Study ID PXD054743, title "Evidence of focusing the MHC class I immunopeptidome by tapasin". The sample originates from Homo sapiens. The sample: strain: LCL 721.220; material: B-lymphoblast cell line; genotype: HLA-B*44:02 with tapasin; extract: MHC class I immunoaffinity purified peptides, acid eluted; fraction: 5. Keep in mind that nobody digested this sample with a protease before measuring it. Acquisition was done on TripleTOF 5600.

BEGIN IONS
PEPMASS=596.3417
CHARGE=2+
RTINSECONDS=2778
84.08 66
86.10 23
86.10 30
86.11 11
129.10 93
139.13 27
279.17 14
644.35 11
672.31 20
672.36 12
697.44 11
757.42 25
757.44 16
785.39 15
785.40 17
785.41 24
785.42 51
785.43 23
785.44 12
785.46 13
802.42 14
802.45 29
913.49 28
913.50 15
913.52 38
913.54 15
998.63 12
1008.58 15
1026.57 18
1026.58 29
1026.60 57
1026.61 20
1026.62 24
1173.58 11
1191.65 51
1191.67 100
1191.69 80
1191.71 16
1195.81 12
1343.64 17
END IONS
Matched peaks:
y2: 279.17
b6: 785.42
b7: 913.52
b8: 1026.60
b8-H2O: 1008.58
a6: 757.42
p: 1191.67
imm. L/I: 86.10
Candidates:
* EEKRELKLF | 0.35
* SEGRELIKIF | 0.25
* something else | 0.40
More than one sequence is compatible with the scan.